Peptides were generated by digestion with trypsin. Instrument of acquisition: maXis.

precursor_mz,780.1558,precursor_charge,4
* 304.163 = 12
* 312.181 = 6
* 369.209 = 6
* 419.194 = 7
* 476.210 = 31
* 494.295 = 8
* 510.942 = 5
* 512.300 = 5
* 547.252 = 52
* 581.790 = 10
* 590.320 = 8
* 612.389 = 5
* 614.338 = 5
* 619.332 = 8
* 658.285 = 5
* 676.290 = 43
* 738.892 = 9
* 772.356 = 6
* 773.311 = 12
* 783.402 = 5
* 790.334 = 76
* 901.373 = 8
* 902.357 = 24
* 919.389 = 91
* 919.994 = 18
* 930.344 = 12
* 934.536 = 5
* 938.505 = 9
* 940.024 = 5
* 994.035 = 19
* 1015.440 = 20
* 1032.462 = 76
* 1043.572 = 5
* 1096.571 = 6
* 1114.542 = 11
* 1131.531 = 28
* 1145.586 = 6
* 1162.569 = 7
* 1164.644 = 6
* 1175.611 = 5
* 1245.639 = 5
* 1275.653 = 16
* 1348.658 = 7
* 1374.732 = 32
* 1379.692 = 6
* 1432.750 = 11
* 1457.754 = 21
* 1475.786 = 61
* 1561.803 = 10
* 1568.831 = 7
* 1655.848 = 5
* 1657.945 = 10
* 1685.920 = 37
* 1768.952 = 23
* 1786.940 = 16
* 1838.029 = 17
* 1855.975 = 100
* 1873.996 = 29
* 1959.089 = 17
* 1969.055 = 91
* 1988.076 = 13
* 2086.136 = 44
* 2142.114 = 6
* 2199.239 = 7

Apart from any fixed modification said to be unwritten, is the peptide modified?
None to report.

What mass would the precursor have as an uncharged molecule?
Subtract 1.00728 from the m/z and multiply the result by 4: 3116.594 Da.

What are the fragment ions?
304.163 (y2); 419.194 (y3); 476.210 (y4); 547.252 (y5); 676.290 (y6); 790.334 (y7); 919.389 (y8); 1032.462 (y9); 1131.531 (y10); 1162.569 (b10); 581.790 (b10++); 1275.653 (b11); 1374.732 (b12); 1475.786 (b13); 1685.920 (b15); 1786.940 (b16); 1873.996 (b17); 994.035 (b18++); 2086.136 (b19); 1043.572 (b19++); 2199.239 (b20); 1164.644 (b21++); 658.285 (y6-H2O); 773.311 (y7-NH3); 901.373 (y8-H2O); 902.357 (y8-NH3); 1015.440 (y9-NH3); 1457.754 (b13-H2O); 1768.952 (b16-H2O); 1855.975 (b17-H2O); 1969.055 (b18-H2O)

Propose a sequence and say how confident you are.
* SILQMSLDHHIVTPLTSLVIENEAGDER - very strong, 99%

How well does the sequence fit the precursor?
The calculated m/z equals 780.1526; accordingly, the error equals +4.1 ppm.

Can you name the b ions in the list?
b10, b11, b12, b13, b15, b16, b17, b18, b19, b20 and b21.